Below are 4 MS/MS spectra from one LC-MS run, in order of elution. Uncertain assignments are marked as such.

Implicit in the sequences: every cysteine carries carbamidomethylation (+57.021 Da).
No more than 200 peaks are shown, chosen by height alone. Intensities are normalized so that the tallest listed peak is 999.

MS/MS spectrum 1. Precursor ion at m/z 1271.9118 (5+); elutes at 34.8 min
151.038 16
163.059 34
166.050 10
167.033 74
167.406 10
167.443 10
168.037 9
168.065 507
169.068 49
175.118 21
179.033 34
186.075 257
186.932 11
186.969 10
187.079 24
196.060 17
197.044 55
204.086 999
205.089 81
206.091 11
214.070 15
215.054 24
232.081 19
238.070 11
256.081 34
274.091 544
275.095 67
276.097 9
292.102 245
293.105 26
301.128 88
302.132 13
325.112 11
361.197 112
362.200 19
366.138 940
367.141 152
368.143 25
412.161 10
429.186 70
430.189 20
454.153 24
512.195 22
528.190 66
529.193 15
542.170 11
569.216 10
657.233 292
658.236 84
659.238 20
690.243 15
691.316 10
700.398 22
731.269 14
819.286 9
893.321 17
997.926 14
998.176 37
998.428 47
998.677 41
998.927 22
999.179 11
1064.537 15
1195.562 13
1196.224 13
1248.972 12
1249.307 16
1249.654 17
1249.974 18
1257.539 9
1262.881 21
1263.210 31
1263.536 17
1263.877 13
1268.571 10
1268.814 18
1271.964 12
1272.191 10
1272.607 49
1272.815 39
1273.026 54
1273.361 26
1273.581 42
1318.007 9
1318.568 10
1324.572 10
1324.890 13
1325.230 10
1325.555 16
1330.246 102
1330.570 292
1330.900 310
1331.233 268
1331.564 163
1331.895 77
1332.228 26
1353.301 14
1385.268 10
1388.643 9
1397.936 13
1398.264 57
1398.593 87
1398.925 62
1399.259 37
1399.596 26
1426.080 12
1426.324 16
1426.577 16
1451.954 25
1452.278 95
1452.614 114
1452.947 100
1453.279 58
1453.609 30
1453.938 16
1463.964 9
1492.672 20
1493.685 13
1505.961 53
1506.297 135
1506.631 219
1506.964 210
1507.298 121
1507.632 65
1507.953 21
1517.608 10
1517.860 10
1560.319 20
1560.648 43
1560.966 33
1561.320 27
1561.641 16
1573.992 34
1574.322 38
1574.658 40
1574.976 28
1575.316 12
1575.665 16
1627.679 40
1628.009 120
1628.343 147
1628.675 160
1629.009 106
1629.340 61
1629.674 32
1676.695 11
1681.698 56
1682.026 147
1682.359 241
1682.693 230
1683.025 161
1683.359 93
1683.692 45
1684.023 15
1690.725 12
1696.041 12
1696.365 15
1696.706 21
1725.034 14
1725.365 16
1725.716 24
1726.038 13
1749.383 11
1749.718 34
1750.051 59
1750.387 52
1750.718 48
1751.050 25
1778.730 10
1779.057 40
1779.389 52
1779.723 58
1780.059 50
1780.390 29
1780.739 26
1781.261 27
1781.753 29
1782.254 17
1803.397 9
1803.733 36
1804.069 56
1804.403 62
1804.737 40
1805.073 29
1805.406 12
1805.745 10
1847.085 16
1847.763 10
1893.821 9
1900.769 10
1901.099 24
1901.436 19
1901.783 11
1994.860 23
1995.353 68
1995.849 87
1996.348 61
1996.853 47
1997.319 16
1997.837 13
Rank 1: no peptide assigned

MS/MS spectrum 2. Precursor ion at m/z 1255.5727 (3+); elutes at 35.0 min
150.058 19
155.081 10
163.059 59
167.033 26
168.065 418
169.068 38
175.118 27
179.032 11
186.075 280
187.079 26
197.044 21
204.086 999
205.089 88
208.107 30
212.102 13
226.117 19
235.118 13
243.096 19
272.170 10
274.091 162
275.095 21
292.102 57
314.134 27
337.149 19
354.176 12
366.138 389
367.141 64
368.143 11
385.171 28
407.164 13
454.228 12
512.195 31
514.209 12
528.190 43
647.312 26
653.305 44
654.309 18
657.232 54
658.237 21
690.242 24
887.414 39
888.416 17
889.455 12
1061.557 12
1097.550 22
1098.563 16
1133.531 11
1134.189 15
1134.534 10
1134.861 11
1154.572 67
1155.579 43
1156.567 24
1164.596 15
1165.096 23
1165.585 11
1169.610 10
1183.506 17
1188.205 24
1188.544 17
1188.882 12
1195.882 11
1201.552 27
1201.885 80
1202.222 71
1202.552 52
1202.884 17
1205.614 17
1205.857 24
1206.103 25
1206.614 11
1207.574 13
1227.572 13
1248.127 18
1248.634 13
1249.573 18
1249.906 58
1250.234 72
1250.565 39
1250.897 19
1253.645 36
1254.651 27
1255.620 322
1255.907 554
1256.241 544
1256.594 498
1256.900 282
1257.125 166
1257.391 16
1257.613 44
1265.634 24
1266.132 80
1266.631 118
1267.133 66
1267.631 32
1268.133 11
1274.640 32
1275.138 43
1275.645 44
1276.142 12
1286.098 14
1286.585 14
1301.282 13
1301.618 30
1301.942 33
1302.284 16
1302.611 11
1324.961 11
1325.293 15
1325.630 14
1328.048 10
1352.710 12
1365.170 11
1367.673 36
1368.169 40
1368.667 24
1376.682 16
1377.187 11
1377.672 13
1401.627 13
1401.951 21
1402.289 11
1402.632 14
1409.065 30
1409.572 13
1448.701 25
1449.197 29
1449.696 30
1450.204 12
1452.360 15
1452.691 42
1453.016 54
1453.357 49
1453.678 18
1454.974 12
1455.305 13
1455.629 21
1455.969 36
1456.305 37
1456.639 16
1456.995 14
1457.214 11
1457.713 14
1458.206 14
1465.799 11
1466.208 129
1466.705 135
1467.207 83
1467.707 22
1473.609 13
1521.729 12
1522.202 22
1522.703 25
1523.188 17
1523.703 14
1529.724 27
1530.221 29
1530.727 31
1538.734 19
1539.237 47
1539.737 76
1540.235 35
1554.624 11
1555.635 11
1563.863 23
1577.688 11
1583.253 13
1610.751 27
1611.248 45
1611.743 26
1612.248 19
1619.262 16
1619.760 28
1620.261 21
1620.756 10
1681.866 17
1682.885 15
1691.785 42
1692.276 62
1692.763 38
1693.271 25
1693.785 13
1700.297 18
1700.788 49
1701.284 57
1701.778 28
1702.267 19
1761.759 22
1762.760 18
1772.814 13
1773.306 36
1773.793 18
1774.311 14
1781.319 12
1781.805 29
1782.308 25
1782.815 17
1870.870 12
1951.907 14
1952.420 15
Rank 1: QPQPNVSELVVGPLPHPSYMR with an N-glycan of about 1419 Da, composition not settled
Reliability: highly likely
Lower-ranked matches: -
Assigned peaks: GP internal (155.081), HexNAc-2H2O oxonium (168.065), HexNAc-2H2O oxonium iso1 (169.068), y1 (175.118), HexNAc-H2O oxonium (186.075), HexNAc-H2O oxonium iso1 (187.079), HexNAc oxonium (204.086), HexNAc oxonium iso1 (205.089), b2-18 (208.107), PN internal (212.102), b2 (226.117), PH internal (235.118), b3-17 (337.149), b3 (354.176), HexHexNAc oxonium (366.138), HexHexNAc oxonium iso1 (367.141), HexHexNAc oxonium iso2 (368.143), Hex2HexNAc oxonium (528.190), b6-17 (647.312), y5 (653.305), y5 iso1 (654.309), y7 (887.414), y7 iso1 (888.416), y9 (1097.550), y9 iso1 (1098.563), y10 (1154.572), y10 iso1 (1155.579), y11 (1253.645), y11 iso1 (1254.651), Y1^2+ (1274.640), Y1^2+ iso1 (1275.138), Y1^2+ iso2 (1275.645), Y1^2+ iso3 (1276.142), y12 (1352.710), Y3^2+ (1457.214), Y3^2+ iso1 (1457.713), Y3^2+ iso2 (1458.206), y13 (1465.799), Y5^2+ (1619.262), Y5^2+ iso1 (1619.760), Y5^2+ iso2 (1620.261), Y5^2+ iso3 (1620.756), y15 (1681.866)

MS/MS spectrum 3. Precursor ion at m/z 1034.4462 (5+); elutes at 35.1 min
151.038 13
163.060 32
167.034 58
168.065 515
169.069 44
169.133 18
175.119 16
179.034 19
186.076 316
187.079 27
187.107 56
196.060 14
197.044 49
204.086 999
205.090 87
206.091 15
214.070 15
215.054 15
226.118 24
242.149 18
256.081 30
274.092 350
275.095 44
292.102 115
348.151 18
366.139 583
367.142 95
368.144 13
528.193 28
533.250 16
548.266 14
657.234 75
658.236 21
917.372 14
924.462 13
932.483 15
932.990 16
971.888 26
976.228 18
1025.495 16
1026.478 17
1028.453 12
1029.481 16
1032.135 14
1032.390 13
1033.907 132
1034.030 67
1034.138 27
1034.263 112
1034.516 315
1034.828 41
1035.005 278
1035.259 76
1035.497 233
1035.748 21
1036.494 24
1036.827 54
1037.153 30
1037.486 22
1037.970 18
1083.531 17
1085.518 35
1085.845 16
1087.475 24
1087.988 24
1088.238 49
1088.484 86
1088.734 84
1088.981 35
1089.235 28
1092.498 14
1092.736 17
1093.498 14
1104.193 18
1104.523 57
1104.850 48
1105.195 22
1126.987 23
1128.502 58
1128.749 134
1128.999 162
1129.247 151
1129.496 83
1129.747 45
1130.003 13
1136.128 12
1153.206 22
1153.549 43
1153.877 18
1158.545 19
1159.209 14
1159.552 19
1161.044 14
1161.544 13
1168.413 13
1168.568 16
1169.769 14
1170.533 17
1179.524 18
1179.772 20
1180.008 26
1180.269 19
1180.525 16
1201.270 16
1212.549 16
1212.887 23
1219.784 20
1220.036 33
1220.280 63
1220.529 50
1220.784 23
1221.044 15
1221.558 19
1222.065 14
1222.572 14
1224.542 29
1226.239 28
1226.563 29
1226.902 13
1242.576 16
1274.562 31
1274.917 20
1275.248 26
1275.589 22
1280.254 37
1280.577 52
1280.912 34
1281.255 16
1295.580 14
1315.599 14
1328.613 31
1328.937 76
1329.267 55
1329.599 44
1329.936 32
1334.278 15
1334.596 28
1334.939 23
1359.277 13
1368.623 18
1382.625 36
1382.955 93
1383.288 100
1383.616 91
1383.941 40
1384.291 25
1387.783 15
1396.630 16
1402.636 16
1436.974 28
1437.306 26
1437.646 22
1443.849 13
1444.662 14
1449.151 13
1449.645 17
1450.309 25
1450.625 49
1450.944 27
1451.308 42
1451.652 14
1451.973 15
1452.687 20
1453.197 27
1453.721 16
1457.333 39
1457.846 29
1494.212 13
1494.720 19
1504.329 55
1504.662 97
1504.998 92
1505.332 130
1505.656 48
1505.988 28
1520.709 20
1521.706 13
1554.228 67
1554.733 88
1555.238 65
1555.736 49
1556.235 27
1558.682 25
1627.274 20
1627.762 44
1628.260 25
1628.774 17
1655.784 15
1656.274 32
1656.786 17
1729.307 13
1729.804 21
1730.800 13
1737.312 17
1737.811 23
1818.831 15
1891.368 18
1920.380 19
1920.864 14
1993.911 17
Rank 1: IQGEEIVFHDLN(HexNAc5Hex5Fuc1NeuAc1)LTAHGISHCPTCR isolated at M+1
Reliability: highly likely
Lower-ranked matches: -
Assigned peaks: HexNAc-2H2O oxonium (168.065), HexNAc-2H2O oxonium iso1 (169.069), y1 (175.119), HexNAc-H2O oxonium (186.076), HexNAc-H2O oxonium iso1 (187.079), HexNAc oxonium (204.086), HexNAc oxonium iso1 (205.090), HexNAc oxonium iso2 (206.091), b2 (242.149), NeuAc-H2O oxonium (274.092), NeuAc-H2O oxonium iso1 (275.095), NeuAc oxonium (292.102), HexHexNAc oxonium (366.139), HexHexNAc oxonium iso1 (367.142), HexHexNAc oxonium iso2 (368.144), Hex2HexNAc oxonium (528.193), y4 (533.250), HexHexNAcNeuAc oxonium (657.234), HexHexNAcNeuAc oxonium iso1 (658.236), y7 (917.372), y9 (1087.475), y9 iso1 (1088.484), Y2^3+ (1104.193), Y2^3+ iso1 (1104.523), Y2^3+ iso2 (1104.850), b10 (1168.568), y10 (1224.542), y11 (1295.580), y12 (1396.630), Y0^2+ (1452.687), Y0^2+ iso1 (1453.197), Y1^2+ (1554.228), Y1^2+ iso1 (1554.733), Y1^2+ iso2 (1555.238), Y1^2+ iso3 (1555.736), Y1+Fuc^2+ (1627.274), Y1+Fuc^2+ iso1 (1627.762), Y1+Fuc^2+ iso2 (1628.260), Y1+Fuc^2+ iso3 (1628.774), Y2^2+ (1655.784), Y2^2+ iso1 (1656.274), Y2^2+ iso2 (1656.786)

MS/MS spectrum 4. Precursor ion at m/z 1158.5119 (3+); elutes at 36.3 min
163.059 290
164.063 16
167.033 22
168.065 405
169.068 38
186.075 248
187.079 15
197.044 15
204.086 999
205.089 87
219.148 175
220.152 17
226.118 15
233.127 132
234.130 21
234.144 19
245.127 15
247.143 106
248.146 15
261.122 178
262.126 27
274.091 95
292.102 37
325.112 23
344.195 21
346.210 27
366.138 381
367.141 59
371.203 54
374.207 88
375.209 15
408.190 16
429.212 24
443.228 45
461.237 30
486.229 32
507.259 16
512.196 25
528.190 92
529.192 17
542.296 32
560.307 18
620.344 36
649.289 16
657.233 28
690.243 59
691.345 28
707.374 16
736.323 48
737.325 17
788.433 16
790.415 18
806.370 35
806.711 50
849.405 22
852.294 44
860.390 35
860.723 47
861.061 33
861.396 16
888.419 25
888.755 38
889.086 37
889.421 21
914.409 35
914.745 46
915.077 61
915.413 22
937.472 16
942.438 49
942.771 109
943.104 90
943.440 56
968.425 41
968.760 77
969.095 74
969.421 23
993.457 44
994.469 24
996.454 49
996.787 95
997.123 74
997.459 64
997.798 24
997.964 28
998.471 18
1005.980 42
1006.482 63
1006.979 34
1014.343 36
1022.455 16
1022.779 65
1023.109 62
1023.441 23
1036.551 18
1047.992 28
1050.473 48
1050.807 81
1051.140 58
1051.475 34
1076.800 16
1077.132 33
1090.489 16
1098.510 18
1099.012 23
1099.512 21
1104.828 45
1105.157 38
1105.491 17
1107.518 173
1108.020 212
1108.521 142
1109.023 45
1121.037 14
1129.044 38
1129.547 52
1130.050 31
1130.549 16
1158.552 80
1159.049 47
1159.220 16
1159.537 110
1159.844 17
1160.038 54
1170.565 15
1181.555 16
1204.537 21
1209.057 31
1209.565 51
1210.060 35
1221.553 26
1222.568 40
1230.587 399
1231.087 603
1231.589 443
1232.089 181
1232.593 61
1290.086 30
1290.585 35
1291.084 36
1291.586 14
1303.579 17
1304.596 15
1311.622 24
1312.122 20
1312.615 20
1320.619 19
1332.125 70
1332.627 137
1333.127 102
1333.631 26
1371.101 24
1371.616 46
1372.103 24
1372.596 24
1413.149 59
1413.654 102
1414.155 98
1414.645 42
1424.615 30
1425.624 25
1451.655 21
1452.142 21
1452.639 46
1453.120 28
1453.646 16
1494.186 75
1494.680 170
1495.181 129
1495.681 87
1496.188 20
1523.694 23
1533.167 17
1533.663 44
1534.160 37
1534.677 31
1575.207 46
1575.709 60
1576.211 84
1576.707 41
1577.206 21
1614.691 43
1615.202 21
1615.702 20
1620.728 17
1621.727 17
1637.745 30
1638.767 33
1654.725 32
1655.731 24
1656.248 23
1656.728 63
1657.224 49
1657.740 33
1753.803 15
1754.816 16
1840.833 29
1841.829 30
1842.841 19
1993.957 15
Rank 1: VFPYISVMVNNGSLSYDHSK carrying about 1216 Da of N-glycan of unsettled composition
Reliability: highly likely
Lower-ranked matches: -
Assigned peaks: HexNAc-2H2O oxonium (168.065), HexNAc-2H2O oxonium iso1 (169.068), HexNAc-H2O oxonium (186.075), HexNAc-H2O oxonium iso1 (187.079), HexNAc oxonium (204.086), HexNAc oxonium iso1 (205.089), a2 (219.148), a2 iso1 (220.152), PY-28 internal (233.127), PY-28 internal iso1 (234.130), y2 (234.144), FP internal (245.127), b2 (247.143), b2 iso1 (248.146), PY internal (261.122), PY internal iso1 (262.126), b3 (344.195), HexHexNAc oxonium (366.138), HexHexNAc oxonium iso1 (367.141), y3 (371.203), PYI internal (374.207), PYI internal iso1 (375.209), FPY internal (408.190), PYIS internal (461.237), y4 (486.229), b4 (507.259), Hex2HexNAc oxonium (528.190), Hex2HexNAc oxonium iso1 (529.192), PYISV internal (560.307), b5 (620.344), y5 (649.289), PYISVM internal (691.345), b6 (707.374), y6 (736.323), y6 iso1 (737.325), b7-18 (788.433), y7 (849.405), Y2^3+ (888.419), Y2^3+ iso1 (888.755), Y2^3+ iso2 (889.086), Y2^3+ iso3 (889.421), b8 (937.472), Y3^3+ (942.438), Y3^3+ iso1 (942.771), Y3^3+ iso2 (943.104), Y3^3+ iso3 (943.440), y9 (993.457), y9 iso1 (994.469), Y4^3+ (996.454), Y4^3+ iso1 (996.787), Y4^3+ iso2 (997.123), Y4^3+ iso3 (997.459), y18^2+ (1005.980), y18^2+ iso1 (1006.482), y18^2+ iso2 (1006.979), b9 (1036.551), Y5^3+ (1050.473), Y5^3+ iso1 (1050.807), Y5^3+ iso2 (1051.140), Y5^3+ iso3 (1051.475), y10-17 (1090.489), Y0^2+ (1129.044), Y0^2+ iso1 (1129.547), Y0^2+ iso2 (1130.050), Y0^2+ iso3 (1130.549), y11 (1221.553), Y1^2+ (1230.587), Y1^2+ iso1 (1231.087), Y1^2+ iso2 (1231.589), Y1^2+ iso3 (1232.089), y12-17 (1303.579), y12 (1320.619), Y2^2+ (1332.125), Y2^2+ iso1 (1332.627), Y2^2+ iso2 (1333.127), Y2^2+ iso3 (1333.631), Y3^2+ (1413.149), Y3^2+ iso1 (1413.654), Y3^2+ iso2 (1414.155), Y3^2+ iso3 (1414.645), y13 (1451.655), Y4^2+ (1494.186), Y4^2+ iso1 (1494.680), Y4^2+ iso2 (1495.181), Y4^2+ iso3 (1495.681), Y5^2+ (1575.207), Y5^2+ iso1 (1575.709), Y5^2+ iso2 (1576.211), Y5^2+ iso3 (1576.707), y15-17 (1620.728), y15-17 iso1 (1621.727), y15 (1637.745)

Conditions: Proteins digested either in solution (ISD) or by protein aggregation capture (PAC); optional plasma pretreatments coded SMSC and RPR; LC-MS/MS proteomics. Proteins were subjected to digestion with trypsin. The spectra were recorded with HCD fragmentation.